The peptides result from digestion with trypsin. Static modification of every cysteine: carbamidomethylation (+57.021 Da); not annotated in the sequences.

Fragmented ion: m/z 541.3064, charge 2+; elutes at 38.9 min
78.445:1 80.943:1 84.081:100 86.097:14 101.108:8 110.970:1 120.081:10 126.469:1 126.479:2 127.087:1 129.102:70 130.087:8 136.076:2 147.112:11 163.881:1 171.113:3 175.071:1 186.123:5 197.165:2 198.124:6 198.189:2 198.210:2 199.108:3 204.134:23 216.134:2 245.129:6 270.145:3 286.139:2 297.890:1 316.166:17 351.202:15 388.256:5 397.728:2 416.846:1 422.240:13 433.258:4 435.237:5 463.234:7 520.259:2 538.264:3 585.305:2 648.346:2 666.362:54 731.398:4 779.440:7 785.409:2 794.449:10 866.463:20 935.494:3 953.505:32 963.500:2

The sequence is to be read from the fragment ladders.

A neutral mass of 1080.598 Da follows from the precursor at m/z 541.3064 with charge 2+.

y series, read from the C-terminus, starting from water plus a proton (19.018):
y1 147.112: +128.094 = K
y2 204.134: +57.022 = G
y3 351.202: +147.068 = F
y4 422.240: +71.038 = A
y6 666.362: +244.122 = a gap consistent with F + P, or L/I + M
y7 779.440: +113.078 = L/I
y8 866.463: +87.023 = S
y9 953.505: +87.042 = S
Difference between MH+ and the last y ion: 128.10 = K

b ladder from the N-terminus, baseline proton = 1.007:
b2 216.134: +215.127 = a gap consistent with K + S
b 731.398: +515.264 = residues not identified by this step
b 935.494: +204.096 = a gap consistent with F + G
Remaining mass between the last b ion and MH+ - H2O: 128.10 = K

Sequence with mass gaps: KSSL{244.122}AFGK. L is written for L/I.

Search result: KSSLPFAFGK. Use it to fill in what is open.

PF weighs 244.121, for the gap of 244.122.
Its calculated mass is 1080.597 Da, and the precursor gives 1080.598.

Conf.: secure
Fragment annotation: 84.08 (imm. K-NH3), 86.10 (imm. L/I), 101.11 (a_1), 120.08 (imm. F), 129.10 (y_1-H2O), 130.09 (y_1-NH3), 147.11 (y_1), 175.07 (int. SS), 186.12 (y_2-H2O), 198.12 (b_2-H2O), 199.11 (b_2-NH3), 204.13 (y_2), 216.13 (b_2), 245.13 (int. PF), 286.14 (b_3-NH3), 316.17 (int. PFA), 351.20 (y_3), 422.24 (y_4), 463.23 (int. PFAF), 666.36 (y_6), 731.40 (b_7), 779.44 (y_7), 866.46 (y_8), 935.49 (b_9), 953.51 (y_9)